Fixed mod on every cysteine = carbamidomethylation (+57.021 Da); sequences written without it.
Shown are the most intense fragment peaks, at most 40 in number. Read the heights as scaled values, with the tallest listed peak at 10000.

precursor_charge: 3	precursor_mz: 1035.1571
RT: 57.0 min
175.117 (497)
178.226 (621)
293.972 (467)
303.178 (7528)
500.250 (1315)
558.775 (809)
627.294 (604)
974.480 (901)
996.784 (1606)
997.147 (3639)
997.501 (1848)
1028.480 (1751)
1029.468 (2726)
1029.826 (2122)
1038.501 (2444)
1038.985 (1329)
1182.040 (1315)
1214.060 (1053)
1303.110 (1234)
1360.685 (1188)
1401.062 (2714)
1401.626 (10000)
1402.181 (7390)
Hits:
1. DRLDLENGDEEALFAAVERPSTEQDQR, 0.60
Peak labels:
175.117 (497) "y1+"
178.226 (621) "?"
293.972 (467) "?"
303.178 (7528) "y2+"
500.250 (1315) "b4+"
558.775 (809) "y9++"
627.294 (604) "?"
974.480 (901) "?"
996.784 (1606) "?"
997.147 (3639) "?"
997.501 (1848) "?"
1028.480 (1751) "b9+"
1029.468 (2726) "precursor-NH3+++"
1029.826 (2122) "?"
1038.501 (2444) "y18++"
1038.985 (1329) "?"
1182.040 (1315) "?"
1214.060 (1053) "?"
1303.110 (1234) "?"
1360.685 (1188) "?"
1401.062 (2714) "?"
1401.626 (10000) "?"
1402.181 (7390) "?"

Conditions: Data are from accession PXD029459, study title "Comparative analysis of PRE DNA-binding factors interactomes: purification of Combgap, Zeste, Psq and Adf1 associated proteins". The sample was prepared from Drosophila melanogaster. Experimental condition: strain: S2 cells; material: nuclear extract; extract: immunoprecipitation eluate. Protease for the digest: trypsin. What were the spectra measured on? Orbitrap Fusion Lumos.